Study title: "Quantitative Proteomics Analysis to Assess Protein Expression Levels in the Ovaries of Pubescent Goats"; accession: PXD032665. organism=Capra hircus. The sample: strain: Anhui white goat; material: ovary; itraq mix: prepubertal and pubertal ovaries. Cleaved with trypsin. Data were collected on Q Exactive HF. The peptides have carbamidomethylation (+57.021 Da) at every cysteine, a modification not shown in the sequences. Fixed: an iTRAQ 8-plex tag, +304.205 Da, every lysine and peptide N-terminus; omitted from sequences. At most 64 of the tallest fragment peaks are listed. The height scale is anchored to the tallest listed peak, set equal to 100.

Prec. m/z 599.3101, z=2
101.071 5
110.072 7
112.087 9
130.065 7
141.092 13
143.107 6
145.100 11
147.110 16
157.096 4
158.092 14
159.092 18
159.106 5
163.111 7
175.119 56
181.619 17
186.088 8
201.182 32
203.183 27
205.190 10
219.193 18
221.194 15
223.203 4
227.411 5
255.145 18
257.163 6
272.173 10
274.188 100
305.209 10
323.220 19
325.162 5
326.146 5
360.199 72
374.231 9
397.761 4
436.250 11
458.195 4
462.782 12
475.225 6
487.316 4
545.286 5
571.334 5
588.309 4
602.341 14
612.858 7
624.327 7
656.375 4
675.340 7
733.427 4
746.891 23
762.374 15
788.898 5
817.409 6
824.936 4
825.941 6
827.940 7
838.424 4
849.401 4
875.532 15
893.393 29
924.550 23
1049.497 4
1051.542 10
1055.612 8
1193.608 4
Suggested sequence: MSTVDGQR - firm
Modifications: only the fixed ones; Precursor error: -5.8 ppm; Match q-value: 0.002
Marked peaks:
175.119  y1
360.199  y3
475.225  y4
675.340  y6
762.374  y7
436.250  b1
624.327  b3
838.424  b5
158.092  y1-NH3
458.195  y4-NH3
101.071  immonium Q
112.087  immonium R-NH3